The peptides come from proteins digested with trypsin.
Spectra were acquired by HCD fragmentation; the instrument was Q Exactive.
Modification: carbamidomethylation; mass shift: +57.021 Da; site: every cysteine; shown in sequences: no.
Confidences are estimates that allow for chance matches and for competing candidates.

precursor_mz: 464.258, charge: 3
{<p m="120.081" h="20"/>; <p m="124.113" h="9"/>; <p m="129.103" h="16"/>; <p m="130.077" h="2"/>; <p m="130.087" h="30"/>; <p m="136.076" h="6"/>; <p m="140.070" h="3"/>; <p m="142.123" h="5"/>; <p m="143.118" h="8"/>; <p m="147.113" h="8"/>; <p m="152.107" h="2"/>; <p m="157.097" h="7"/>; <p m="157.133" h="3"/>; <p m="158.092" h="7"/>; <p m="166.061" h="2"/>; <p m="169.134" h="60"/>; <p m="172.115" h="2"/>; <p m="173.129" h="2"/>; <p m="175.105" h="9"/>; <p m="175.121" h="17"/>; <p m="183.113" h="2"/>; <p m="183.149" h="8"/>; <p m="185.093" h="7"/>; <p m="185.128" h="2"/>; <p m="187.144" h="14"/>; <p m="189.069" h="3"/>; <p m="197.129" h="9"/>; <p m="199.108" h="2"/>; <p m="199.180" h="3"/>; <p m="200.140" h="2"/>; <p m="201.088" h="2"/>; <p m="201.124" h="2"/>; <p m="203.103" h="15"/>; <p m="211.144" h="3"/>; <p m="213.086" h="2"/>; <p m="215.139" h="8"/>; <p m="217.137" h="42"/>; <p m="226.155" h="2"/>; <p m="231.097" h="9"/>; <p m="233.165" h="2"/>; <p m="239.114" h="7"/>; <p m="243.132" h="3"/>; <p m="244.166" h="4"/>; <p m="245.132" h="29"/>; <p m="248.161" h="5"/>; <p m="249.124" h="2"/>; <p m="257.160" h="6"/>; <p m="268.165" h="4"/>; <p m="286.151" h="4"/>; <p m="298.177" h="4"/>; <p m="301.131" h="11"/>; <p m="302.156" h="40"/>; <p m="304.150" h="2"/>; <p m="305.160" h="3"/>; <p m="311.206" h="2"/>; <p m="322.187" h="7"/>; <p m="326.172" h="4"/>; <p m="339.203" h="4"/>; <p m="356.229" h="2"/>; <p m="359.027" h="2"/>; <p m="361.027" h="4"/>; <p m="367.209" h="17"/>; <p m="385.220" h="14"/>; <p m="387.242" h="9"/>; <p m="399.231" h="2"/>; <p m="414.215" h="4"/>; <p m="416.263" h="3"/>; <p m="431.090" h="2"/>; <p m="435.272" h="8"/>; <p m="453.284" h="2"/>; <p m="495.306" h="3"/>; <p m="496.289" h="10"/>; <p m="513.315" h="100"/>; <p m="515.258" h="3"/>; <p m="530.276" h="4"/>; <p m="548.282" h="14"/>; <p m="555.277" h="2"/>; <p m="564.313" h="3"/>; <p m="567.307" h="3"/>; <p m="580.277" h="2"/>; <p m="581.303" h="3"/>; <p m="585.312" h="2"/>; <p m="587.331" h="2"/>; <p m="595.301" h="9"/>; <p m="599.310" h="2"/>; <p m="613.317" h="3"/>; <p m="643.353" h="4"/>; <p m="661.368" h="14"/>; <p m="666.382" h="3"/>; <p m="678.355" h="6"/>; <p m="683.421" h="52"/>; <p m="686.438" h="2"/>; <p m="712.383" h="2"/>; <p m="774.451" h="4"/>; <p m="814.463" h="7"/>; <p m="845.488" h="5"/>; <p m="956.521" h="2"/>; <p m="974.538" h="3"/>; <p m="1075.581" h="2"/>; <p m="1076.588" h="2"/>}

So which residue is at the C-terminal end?
Lysine, i.e. K.

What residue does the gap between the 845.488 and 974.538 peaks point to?
Spacing 129.050 -> glutamate (E), residue mass 129.043.

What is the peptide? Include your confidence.
TTLTEAILYHTK
Probability: 99%

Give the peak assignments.
130.087 [y1-NH3]; 367.209 [y3-H2O]; 129.103 [y1-H2O]; 203.103 [b2]; 385.220 [y3]; 548.282 [y4]; 661.368 [y5]; 147.113 [y1]; 185.093 [b2-H2O]; 136.076 [immonium Y]; 248.161 [y2]; 845.488 [y7]; 298.177 [b3-H2O]; 530.276 [y4-H2O]; 414.215 [int. LYH]; 643.353 [y5-H2O]; 774.451 [y6]; 515.258 [int. LYHT]; 974.538 [y8]; 599.310 [b6-H2O]; 1076.588 [y9 isotope]; 956.521 [y8-H2O]; 712.383 [b7-H2O]; 1075.581 [y9]

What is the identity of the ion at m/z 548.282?
Peak m/z 548.282 -> y4: the last 4 residues (YHTK), charge 1+.